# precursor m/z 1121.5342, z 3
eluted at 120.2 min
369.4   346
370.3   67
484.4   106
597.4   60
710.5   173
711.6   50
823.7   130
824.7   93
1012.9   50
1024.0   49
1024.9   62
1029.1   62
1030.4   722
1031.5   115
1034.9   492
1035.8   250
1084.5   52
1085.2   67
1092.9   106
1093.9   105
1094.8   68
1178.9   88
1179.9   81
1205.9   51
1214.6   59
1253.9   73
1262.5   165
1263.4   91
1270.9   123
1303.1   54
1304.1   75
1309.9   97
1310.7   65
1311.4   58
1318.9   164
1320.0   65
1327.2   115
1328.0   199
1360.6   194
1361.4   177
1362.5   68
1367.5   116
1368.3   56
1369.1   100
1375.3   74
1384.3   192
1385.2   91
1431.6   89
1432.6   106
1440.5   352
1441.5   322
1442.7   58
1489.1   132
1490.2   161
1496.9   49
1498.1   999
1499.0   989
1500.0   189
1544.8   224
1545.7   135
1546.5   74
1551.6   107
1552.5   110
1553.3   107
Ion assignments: 369.4 [y3 +PPR] | 484.4 [y4 +D] | 597.4 [y5 +L] | 710.5 [y6 +L] | 823.7 [y7 +L] | 1178.9 [y10 +NQL] | 1551.6 [y27(2+)] | 1092.9 [b19(2+)] | 1270.9 [b22(2+) +NQL] | 1327.2 [b23(2+) +L] | 1440.5 [b25(2+) +LL] | 1498.1 [b26(2+) +D] | 1034.9 [y18(2+) or y27(3+)] | 370.3 [y3 isotope] | 711.6 [y6 isotope] | 1179.9 [y10 isotope]
Call: C[+57.0215]TPPIEASQC[+71.0371]HEAEMTDNVNQLLLLDPPR
Chance of being right: 25%
Next best: none of these 75%
Neutral mass: 3361.581 Da

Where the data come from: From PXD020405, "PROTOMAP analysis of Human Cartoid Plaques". Biological source: Homo sapiens. Sample details: material: carotid atherosclerotic plaque tissue; clinical group: carotid atherosclerosis; method: SDS-PAGE in-gel tryptic digest, label-free LC-MS/MS; fraction: gel band 2. enzyme=trypsin. Precursors were fragmented using CID. Fragment m/z values are accurate only to about 0.5.